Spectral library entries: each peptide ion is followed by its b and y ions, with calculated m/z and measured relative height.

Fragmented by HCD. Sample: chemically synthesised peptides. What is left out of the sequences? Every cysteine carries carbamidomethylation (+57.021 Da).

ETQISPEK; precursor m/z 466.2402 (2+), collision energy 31
(460.24,100)[y4]  (373.21,69)[y3]  (573.32,30)[y5]  (147.11,27)[y1]
(276.16,13)[y2]  (701.38,12)[y6]  (231.10,9)[b2]  (359.16,6)[b3]

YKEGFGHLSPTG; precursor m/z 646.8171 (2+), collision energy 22
(1019.49,100)[b9]  (1001.47,89)[y10]  (274.14,86)[y3]  (609.30,66)[b11²⁺]
(932.46,47)[b8]  (292.17,45)[b2]  (361.17,31)[y4]  (872.43,24)[y9]
(565.29,18)[y11²⁺]  (668.34,17)[y7]  (421.21,16)[b3]  (819.38,14)[b7]
(558.78,13)[b10²⁺]  (625.30,10)[b5]  (611.31,7)[y6]  (510.25,7)[b9²⁺]
(474.26,6)[y5]  (682.32,5)[b6]  (815.40,5)[y8]  (177.09,3)[y2]

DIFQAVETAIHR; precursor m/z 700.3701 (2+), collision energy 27
(896.49,100)[y8]  (825.46,81)[y7]  (726.39,71)[y6]  (586.31,61)[y10²⁺]
(1024.55,37)[y9]  (229.12,31)[b2]  (575.28,31)[b5]  (597.35,28)[y5]
(504.25,24)[b4]  (1171.62,18)[y10]  (312.18,18)[y2]  (376.19,17)[b3]
(496.30,14)[y4]  (175.12,13)[y1]  (512.78,13)[y9²⁺]  (674.35,12)[b6]
(425.26,10)[y3]  (642.86,5)[y11²⁺]  (1225.62,4)[b11]  (904.44,4)[b8]
(975.48,3)[b9]  (448.75,3)[y8²⁺]

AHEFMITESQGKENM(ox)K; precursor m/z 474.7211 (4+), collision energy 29
(584.27,100)[y10²⁺]  (616.25,75)[b5]  (485.21,60)[b4]  (469.22,43)[y8²⁺]
(338.15,32)[b3]  (533.75,24)[y9²⁺]  (209.10,21)[b2]  (722.35,21)[y6]
(640.81,15)[y11²⁺]  (147.11,14)[y1]  (937.44,12)[y8]  (729.34,10)[b6]
(537.23,7)[y4]  (850.41,6)[y7]  (408.19,6)[y3]  (665.33,4)[y5]
(425.71,4)[y7²⁺]  (389.85,4)[y10³⁺]  (294.15,2)[y2]  (706.33,2)[y12²⁺]

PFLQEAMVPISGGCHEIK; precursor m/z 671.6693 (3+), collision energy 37
(887.40,100)[y8]  (1097.54,79)[y10]  (686.35,76)[b6]  (147.11,51)[y1]
(245.13,46)[b2]  (615.31,44)[b5]  (486.27,40)[b4]  (800.37,38)[y7]
(817.39,31)[b7]  (1000.49,27)[y9]  (526.30,22)[y4]  (916.46,19)[b8]
(358.21,19)[b3]  (549.27,19)[y10²⁺]  (260.20,15)[y2]

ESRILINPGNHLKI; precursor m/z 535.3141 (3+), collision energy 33
(599.35,100)[b5]  (778.46,75)[y7]  (389.73,74)[y7²⁺]  (712.44,64)[b6]
(826.48,47)[b7]  (486.27,20)[b4]  (681.40,18)[y6]  (132.10,14)[y1]
(260.20,13)[y2]  (300.18,13)[b5²⁺]  (892.50,10)[y8]  (616.33,10)[b11²⁺]
(694.43,9)[y12²⁺]  (373.18,8)[b3]  (624.38,8)[y5]  (446.75,7)[y8²⁺]
(510.34,7)[y4]  (736.92,6)[b13²⁺]  (1094.60,5)[b10]  (672.87,5)[b12²⁺]
(373.28,4)[y3]  (356.72,3)[b6²⁺]  (413.74,3)[b7²⁺]  (243.64,2)[b4²⁺]
(980.55,2)[b9]  (341.21,2)[y6²⁺]  (255.67,1)[y4²⁺]  (1005.58,1)[y9]
(462.27,1)[b8²⁺]  (217.08,1)[b2]

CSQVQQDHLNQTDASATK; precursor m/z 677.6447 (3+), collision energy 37
(376.13,100)[b3]  (248.16,93)[y2]  (935.44,78)[y9]  (477.27,70)[y5]
(248.07,66)[b2]  (147.11,58)[y1]  (693.34,47)[y7]  (406.23,45)[y4]
(319.20,44)[y3]  (828.40,43)[y15²⁺]  (1048.53,38)[y10]  (592.29,33)[y6]
(593.30,32)[y11²⁺]  (1185.59,25)[y11]  (475.20,23)[b4]  (821.40,20)[y8]
(1300.61,17)[y12]  (778.87,16)[y14²⁺]  (720.32,12)[b12²⁺]  (714.84,11)[y13²⁺]
(935.95,11)[y17²⁺]  (650.81,10)[y12²⁺]

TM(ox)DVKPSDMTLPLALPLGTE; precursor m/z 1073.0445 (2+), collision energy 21
(516.27,100)[y5]  (1629.82,41)[b15]  (910.52,39)[y9]  (1235.56,29)[b11]
(629.35,17)[y6]  (1516.74,9)[b14]  (815.41,8)[b15²⁺]  (758.87,7)[b14²⁺]
(463.19,5)[b4]  (999.52,4)[b19²⁺]  (700.39,4)[y7]  (1445.70,4)[b13]
(920.48,4)[b17²⁺]  (948.99,3)[b18²⁺]  (949.00,3)[y18²⁺]  (1023.61,2)[y10]
(591.28,2)[b5]  (863.94,2)[b16²⁺]  (1122.48,2)[b10]  (1554.81,2)[y15]
(723.35,2)[b13²⁺]  (890.39,1)[b8]  (1021.43,1)[b9]  (364.12,1)[b3]
(306.13,1)[y3]  (891.49,1)[y17²⁺]  (1124.66,1)[y11]  (1682.90,1)[y16]
(775.37,1)[b7]  (1332.62,1)[b12]  (1255.70,1)[y12]  (813.47,1)[y8]
(148.06,1)[y1]